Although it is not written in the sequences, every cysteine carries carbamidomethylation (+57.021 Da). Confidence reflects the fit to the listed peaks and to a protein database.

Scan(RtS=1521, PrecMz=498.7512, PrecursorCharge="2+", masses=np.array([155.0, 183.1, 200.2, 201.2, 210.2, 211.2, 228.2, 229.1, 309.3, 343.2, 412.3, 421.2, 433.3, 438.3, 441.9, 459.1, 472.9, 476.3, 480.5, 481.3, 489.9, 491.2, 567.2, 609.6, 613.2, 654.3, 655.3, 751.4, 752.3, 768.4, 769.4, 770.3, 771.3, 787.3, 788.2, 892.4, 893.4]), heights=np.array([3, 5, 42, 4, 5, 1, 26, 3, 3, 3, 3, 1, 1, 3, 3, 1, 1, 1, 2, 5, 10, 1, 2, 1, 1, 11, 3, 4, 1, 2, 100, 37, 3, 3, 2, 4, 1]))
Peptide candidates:
- NIDSEEVGK(+6.02) (confidence 99%)
PTMs: a heavy SILAC label on K9
Formula: C34[13C]6H67N11O18
Calculated monoisotopic mass: 995.4867 Da
Error: +1.2 ppm
Intensity explained: 83%
Backbone bonds with an ion: 6 of 8
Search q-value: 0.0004
Protein match: Collagen alpha-3(VI) chain (Col6a3, E9PWQ3)
Order taken from the database: S4-E5, G8-K9
Peak assignments:
200.2: a2
228.2: b2
309.3: y3
343.2: b3
412.3: b4-18
438.3: y4
441.9: y8^2
489.9: parent-18^2
654.3: y6
655.3: y6 isotope
751.4: y7-18
752.3: y7-18 isotope
769.4: y7
770.3: y7 isotope
787.3: b7
788.2: b7 isotope

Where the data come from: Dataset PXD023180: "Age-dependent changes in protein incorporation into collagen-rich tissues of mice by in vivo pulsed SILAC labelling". The sample was prepared from Mus musculus. Conditions of this sample: treatment: pulsed SILAC heavy lysine diet. Enzyme used for proteolysis: trypsin. The fragments were produced by CID. Fragment m/z values are accurate only to about 0.5.